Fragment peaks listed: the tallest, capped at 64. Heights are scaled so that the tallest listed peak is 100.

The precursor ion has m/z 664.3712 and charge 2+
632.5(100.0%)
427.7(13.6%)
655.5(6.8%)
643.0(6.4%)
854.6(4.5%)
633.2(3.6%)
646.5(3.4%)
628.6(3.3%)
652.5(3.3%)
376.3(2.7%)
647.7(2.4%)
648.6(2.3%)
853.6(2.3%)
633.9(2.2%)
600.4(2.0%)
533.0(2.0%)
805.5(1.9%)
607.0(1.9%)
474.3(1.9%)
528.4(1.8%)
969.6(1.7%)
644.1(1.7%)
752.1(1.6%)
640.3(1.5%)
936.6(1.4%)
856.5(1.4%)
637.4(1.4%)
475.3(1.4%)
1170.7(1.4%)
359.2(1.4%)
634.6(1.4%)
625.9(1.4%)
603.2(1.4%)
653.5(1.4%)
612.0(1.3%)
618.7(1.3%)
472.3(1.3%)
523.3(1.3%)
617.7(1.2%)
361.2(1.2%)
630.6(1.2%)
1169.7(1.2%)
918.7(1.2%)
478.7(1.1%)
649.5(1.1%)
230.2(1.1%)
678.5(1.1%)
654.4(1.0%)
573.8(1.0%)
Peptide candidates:
* (+229.16)-ELGFEM(+15.99)K(+229.16) (good)
Elemental formula: C54[13C]8H100N10[15N]2O17S
Calculated mass: 1326.7259 Da
Explained intensity: 7%
Backbone bonds with an ion: 2 of 6
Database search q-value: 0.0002
Protein's organism: Homo sapiens
Precursor neutral mass: 1326.728 Da
Order not fixed by the main ion series: E1-F4, E5-M6
Interpreted peaks: [(655.5, "prec-H2O++"), (652.5, "y(3)"), (376.3, "y(1)"), (653.5, "y(3) isotope")]

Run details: organism=Homo sapiens. Sample details: run type: fraction series; strain: Jurkat; material: cells; health: T-cell acute lymphoblastic leukemia cell line; time: 4 hours; tmt channels: vehicle (DMSO) x3, ALV1 1 µM, ALV2 1 µM; fraction: 20. Digestion enzyme: trypsin. Acquired on Orbitrap Fusion Lumos with CID. Fragments were measured at unit resolution, so match them within 0.5 m/z.